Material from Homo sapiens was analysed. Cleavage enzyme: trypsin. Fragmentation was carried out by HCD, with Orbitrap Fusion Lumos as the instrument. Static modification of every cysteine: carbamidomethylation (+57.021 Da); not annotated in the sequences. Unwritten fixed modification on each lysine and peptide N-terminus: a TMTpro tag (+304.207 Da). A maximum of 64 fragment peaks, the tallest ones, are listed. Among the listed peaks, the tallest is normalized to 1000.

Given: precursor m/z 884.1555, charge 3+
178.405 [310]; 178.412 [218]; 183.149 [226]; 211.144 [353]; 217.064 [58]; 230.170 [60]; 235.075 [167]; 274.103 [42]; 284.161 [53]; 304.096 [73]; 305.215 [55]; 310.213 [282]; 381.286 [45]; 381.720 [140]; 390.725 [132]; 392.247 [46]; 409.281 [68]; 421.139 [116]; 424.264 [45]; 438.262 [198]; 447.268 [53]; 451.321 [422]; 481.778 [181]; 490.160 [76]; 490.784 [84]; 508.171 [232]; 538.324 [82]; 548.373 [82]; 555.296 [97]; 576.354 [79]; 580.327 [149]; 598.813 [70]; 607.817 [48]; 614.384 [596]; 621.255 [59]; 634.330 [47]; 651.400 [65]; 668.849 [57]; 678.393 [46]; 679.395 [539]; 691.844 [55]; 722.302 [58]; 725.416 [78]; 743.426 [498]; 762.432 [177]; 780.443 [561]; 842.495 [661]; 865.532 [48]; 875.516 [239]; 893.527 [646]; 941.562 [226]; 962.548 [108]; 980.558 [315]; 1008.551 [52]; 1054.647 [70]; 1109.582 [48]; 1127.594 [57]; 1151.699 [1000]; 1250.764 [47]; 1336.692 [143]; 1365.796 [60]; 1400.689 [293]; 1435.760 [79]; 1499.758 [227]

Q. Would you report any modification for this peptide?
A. Yes. To be listed: oxidation on M8.

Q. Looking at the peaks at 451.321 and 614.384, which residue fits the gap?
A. They sit 163.063 apart, and that matches tyrosine (Y) (residue mass 163.063).

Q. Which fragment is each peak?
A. 451.32 (y1 +K), 614.38 (y2 +Y), 743.43 (y3 +E), 842.50 (y4 +V), 941.56 (y5 +V), 1054.65 (y6 +L), 1151.70 (y7 +P), 576.35 (y7++), 1250.76 (y8 +V), 1365.80 (y9 +D), 762.43 (y11++ +SA), 392.25 (b1 +S), 580.33 (b3 +ST), 679.40 (b4 +V), 780.44 (b5 +T), 893.53 (b6 +L), 980.56 (b7 +S), 1127.59 (b8 +M(ox)), 1400.69 (b11 +SAD), 1499.76 (b12 +V), 725.42 (y3-H2O), 875.52 (b6-H2O), 962.55 (b7-H2O), 1109.58 (b8-H2O), 1336.69 (b11-CH4SO), 1435.76 (b12-CH4SO), 651.40 (a4), 865.53 (a6), 183.15 (int. PL-CO), 211.14 (int. PL), 217.06 (int. SM(ox)-H2O), 235.08 (int. SM(ox)), 274.10 (int. SAD), 310.21 (int. VPL), 409.28 (int. VPLV), 421.14 (int. M(ox)SAD), 538.32 (int. PLVVE), 305.22 (intact tag)

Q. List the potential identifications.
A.
1) SSTVTLSM(ox)SADVPLVVEYK: very strong, 99%